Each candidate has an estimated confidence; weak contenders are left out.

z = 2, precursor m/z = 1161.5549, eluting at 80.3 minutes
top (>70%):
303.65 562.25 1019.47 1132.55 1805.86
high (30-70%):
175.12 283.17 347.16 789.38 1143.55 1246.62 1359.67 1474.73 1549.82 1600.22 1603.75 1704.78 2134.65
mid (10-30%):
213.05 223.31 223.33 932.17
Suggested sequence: SATSGLTTEDLNLTENISQGDR
Match probability: 99%
Also possible: nothing close
Mods: none | Mass error: -1.3 ppm | Cleavages seen: 12 of 21 | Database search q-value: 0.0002 | Protein: Centrosomal protein of 290 kDa (CEP290, O15078) | Species: Homo sapiens | Neutral mass: 2321.095 Da | Order not fixed by the main ion series: S1-L6, T14-E15, N16-I17, S18-Q19, G20-D21
Interpreted peaks: y1 at 175.12 | y3 at 347.16 | y5 at 562.25 | y7 at 789.38 | y9 at 1019.47 | y10 at 1132.55 | y11 at 1246.62 | y12 at 1359.67 | y13 at 1474.73 | y14 at 1603.75 | y15 at 1704.78 | y16 at 1805.86

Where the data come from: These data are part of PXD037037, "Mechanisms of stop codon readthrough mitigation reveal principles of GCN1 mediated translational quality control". The study covers Caenorhabditis elegans and Homo sapiens. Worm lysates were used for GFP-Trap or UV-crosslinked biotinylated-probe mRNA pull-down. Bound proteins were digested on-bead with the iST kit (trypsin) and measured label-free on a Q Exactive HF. Digestion protease: trypsin. Instrument: Q Exactive HF (fragmentation by HCD).